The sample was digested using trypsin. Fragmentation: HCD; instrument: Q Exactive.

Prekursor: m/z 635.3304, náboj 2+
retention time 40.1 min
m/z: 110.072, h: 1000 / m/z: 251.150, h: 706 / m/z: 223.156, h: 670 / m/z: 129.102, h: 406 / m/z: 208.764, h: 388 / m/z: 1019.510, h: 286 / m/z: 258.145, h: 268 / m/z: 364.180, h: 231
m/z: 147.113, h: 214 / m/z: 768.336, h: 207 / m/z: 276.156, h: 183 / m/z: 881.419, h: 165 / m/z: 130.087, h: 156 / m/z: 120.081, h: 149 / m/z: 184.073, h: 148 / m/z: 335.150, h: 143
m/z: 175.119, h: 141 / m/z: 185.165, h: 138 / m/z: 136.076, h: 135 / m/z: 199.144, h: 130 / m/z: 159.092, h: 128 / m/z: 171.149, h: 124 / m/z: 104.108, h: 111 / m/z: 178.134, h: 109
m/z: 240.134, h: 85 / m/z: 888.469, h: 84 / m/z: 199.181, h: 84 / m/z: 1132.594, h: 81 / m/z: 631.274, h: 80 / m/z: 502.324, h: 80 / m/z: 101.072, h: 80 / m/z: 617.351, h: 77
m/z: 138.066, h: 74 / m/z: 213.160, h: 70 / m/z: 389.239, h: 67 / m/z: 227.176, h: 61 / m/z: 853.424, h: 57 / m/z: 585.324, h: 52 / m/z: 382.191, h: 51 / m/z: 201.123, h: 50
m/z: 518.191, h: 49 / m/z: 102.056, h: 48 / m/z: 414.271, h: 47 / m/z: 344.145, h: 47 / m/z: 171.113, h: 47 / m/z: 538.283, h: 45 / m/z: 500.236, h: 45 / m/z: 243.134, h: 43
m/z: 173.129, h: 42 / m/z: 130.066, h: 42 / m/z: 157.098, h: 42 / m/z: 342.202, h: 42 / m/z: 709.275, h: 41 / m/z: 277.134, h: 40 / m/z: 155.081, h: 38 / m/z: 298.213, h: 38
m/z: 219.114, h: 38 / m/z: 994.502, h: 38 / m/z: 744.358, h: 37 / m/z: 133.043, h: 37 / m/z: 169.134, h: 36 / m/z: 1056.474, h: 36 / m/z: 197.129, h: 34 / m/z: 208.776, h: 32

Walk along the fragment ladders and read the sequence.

The precursor appears at m/z 635.3304 with charge 2+; its neutral mass is 1268.646 Da.

y-ion series, C-terminus onward, starting at 19.018 (water plus a proton):
y1 147.113: +128.095 = K
y2 276.156: +129.043 = E
y3 389.239: +113.083 = L/I
y4 502.324: +113.085 = L/I
y5 617.351: +115.027 = D
y ion 888.469: +271.118 = possibly D + R (order not shown)
y ion 1019.510: +131.041 = M
y ion 1132.594: +113.084 = L/I
The last y ion falls 137.06 short of MH+, which corresponds to H

b-ion series, N-terminus onward, starting at 1.007 (a proton):
b2 251.150: +250.143 = possibly H + L/I (order not shown)
b3 382.191: +131.041 = M
b ion 538.283: +156.092 = possibly R, or G + V (order not shown)
b ion 768.336: +230.053 = possibly D + D
b ion 881.419: +113.083 = L/I
b ion 994.502: +113.083 = L/I
The whole peptide (MH+ - H2O) lies 257.14 above the last b ion, matching possibly E + K, or R + T (order not shown)

Between the cleavages of b 538.283 and y 617.351, by the precursor mass: 115.03 = D

These singly charged ions give only part of the sequence: HLM{156.092}DDLLEK. L is written for L/I.

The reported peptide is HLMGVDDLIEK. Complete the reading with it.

156.092 Da is GV, whose residues add up to 156.090.
The whole peptide comes to 1268.643 Da, against 1268.646 measured.

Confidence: 0.99
What each peak is:
147.113 → y1
276.156 → y2
389.239 → y3
502.324 → y4
617.351 → y5
888.469 → y8
1019.510 → y9
1132.594 → y10
251.150 → b2
382.191 → b3
538.283 → b5
768.336 → b7
881.419 → b8
994.502 → b9
129.102 → y1-H2O
130.087 → y1-NH3
258.145 → y2-H2O
364.180 → b3-H2O
223.156 → a2
853.424 → a8
157.098 → int GV
199.181 → int LI-CO
227.176 → int LI
243.134 → int IE
342.202 → int DLI
344.145 → int DDL
102.056 → Imm-E
110.072 → Imm-H